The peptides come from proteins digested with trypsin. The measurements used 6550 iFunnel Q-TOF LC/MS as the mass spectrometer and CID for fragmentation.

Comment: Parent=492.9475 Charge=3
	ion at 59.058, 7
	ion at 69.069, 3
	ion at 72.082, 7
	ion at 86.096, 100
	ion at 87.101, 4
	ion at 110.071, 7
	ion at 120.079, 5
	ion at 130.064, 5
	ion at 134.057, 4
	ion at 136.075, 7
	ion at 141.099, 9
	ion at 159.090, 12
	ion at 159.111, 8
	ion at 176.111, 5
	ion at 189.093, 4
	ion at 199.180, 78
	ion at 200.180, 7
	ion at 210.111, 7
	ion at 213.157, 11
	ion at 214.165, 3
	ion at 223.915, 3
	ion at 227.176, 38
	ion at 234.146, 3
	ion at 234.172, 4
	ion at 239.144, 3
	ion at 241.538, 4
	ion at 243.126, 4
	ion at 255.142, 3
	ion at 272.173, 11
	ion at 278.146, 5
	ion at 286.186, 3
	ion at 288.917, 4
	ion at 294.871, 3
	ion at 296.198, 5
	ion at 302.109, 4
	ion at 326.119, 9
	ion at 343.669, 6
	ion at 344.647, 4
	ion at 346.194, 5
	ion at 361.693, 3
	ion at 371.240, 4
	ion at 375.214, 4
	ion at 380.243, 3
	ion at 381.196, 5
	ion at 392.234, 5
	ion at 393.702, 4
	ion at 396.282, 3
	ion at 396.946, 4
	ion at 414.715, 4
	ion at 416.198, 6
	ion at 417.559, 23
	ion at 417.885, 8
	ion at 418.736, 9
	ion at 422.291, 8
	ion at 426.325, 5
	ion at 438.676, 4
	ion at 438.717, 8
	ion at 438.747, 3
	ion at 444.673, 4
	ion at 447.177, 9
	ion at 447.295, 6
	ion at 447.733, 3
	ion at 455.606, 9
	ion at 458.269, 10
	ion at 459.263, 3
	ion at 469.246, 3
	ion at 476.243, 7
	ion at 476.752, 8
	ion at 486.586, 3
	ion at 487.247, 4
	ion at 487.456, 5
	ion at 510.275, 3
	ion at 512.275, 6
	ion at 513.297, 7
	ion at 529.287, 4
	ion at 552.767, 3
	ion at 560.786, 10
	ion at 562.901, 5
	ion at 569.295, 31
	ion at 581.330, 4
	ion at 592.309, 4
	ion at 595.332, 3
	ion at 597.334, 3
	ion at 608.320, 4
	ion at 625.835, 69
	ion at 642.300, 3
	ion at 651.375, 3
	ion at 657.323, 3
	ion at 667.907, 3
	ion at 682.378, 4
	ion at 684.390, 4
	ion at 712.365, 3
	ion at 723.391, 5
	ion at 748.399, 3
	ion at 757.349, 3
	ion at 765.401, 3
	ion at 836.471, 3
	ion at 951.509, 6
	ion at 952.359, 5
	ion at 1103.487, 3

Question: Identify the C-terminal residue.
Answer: Arginine, symbol R.

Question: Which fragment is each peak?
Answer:
272.17	y2
371.24	y3
458.27	y4
595.33	y5
723.39	y6
836.47	y7
418.74	y7^2
951.51	y8
569.30	y9^2
625.84	y10^2
417.56	y10^3
682.38	y11^2
227.18	b2
255.14	y2-17
560.79	y9-17^2
199.18	a2
72.08	imm V
86.10	imm L/I
110.07	imm H
159.09	imm W
87.10	imm L/I isotope

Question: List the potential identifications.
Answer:
1. LIIWDLQHSVPR [99%]